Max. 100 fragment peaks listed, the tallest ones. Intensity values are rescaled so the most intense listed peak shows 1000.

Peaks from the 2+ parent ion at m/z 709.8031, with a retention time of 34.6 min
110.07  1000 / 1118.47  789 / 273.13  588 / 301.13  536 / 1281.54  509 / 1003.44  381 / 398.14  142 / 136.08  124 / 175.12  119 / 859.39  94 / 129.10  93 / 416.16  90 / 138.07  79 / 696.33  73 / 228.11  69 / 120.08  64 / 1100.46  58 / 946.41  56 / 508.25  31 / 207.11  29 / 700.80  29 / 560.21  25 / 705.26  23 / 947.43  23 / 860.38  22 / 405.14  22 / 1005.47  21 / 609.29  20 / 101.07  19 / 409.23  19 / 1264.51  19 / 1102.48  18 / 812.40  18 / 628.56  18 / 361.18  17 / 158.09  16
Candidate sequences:
- HYDGSYSTFGER: 0.99
Elemental formula: C62H83N17O22
Theoretical neutral mass: 1417.5899 Da
Explained intensity: 91%
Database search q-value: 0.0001
Organism: Homo sapiens
Order not shown by the fragments: G10-E11
Assigned peaks: 110.07 (Imm-H) | 120.08 (Imm-F) | 136.08 (Imm-Y) | 158.09 (y1-NH3) | 175.12 (y1) | 273.13 (a2) | 301.13 (b2) | 361.18 (y3) | 398.14 (b3-H2O) | 416.16 (b3) | 508.25 (y4) | 560.21 (b5) | 609.29 (y5) | 696.33 (y6) | 700.80 (precursor-H2O^2+) | 705.26 (b6-H2O) | 859.39 (y7) | 946.41 (y8) | 1003.44 (y9) | 1100.46 (y10-H2O) | 1118.47 (y10) | 1264.51 (y11-NH3) | 1281.54 (y11)

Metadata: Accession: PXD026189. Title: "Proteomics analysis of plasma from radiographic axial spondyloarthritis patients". Species of origin: Homo sapiens. Sample details: material: depleted plasma; time: baseline; treatment: none (pre-treatment); clinical group: axial spondyloarthritis, responder. Protease: trypsin. The measurements were made on Q Exactive HF.